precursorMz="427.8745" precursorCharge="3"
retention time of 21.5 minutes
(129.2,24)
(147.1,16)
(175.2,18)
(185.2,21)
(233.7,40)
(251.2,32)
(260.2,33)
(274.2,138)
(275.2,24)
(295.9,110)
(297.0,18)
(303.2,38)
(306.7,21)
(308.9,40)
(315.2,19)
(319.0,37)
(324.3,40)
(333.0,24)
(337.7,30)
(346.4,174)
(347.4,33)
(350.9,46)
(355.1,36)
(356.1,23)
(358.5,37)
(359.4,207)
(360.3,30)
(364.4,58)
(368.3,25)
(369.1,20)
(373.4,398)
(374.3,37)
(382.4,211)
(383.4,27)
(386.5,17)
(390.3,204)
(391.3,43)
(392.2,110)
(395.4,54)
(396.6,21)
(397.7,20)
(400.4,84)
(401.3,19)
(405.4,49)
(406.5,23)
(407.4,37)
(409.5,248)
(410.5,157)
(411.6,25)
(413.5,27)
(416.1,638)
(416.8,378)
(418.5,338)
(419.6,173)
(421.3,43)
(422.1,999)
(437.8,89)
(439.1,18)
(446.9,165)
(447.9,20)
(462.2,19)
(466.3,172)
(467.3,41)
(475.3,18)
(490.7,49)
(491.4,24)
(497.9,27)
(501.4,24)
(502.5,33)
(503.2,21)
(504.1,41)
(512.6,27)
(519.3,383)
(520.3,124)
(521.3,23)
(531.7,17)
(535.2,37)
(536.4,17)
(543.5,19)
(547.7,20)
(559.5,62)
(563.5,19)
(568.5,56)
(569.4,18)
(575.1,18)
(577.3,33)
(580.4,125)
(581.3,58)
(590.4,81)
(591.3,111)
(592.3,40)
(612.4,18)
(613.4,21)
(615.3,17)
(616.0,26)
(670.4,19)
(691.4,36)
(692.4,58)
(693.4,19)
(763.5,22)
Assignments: 390.3 = y(3) +GWK, 519.3 = y(4) +E, 590.4 = y(5) +A, 295.9 = y(5)++, 691.4 = y(6) +T, 346.4 = y(6)++, 405.4 = b(3) +KEF, 591.3 = b(5) +GE, 692.4 = b(6) +T, 763.5 = b(7) +A, 382.4 = b(7)++, 446.9 = b(8)++ +E, 373.4 = b(7)-H2O++, 437.8 = b(8)-H2O++, 466.3 = b(9)-H2O++, 422.1 = prec-H2O+++, 391.3 = y(3) 13C, 520.3 = y(4) 13C, 592.3 = b(5) 13C, 693.4 = b(6) 13C
Likeliest peptide: KEFGETAEGWK
Confidence in the match: near certain, 99%
Mods: none; Chemical formula: C58H84N14O19; Mass error: -1.6 ppm; Share of listed intensity explained: 43%; Cleavages seen: 5 of 10; Protein: Nucleobindin-1 (Nucb1, Q63083); Taxon: Rattus norvegicus; Residues whose order the peaks leave open: K1-F3, G4-E5, G9-K11

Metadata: The sample derives from Rattus norvegicus. Recorded for this sample: material: neonatal rat cardiomyocytes, membrane protein fraction. The protease here was trypsin. Instrument | Orbitrap Fusion Lumos. MS2 resolution: low (0.5 m/z tolerance).